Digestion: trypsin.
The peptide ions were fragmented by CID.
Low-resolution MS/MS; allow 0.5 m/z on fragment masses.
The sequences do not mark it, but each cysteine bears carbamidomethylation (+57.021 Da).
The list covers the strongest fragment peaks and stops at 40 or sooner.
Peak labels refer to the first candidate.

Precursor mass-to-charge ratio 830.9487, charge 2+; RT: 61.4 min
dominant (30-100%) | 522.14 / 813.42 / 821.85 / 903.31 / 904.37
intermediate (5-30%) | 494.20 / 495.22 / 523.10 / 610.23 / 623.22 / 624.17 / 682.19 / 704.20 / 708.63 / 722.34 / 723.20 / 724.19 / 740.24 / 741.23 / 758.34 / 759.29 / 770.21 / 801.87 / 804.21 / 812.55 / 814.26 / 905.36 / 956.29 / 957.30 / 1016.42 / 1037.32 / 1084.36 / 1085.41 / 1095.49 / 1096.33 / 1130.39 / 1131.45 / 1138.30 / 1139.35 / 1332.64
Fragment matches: y4 494.20, y8 903.31, y9 1016.42, y10 1130.39, y12 1332.64, b8 758.34, b8-H2O 740.24, b8-NH3 741.23, b11-NH3 1037.32, parent-H2O^2 821.85, b8 isotope 759.29, y8 isotope 904.37
Top candidate: AGTVTTNIPQAIAEFK
Estimated confidence: fairly high
Modified residues: none
Elemental formula: C74H121N19O24
Monoisotopic mass: 1659.8832 Da
Mass error: -0.2 ppm
Explained intensity: 44%
Bonds covered: 5 of 15
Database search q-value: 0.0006
Residues whose order the peaks leave open: A1-V4, P9-I12, A13-K16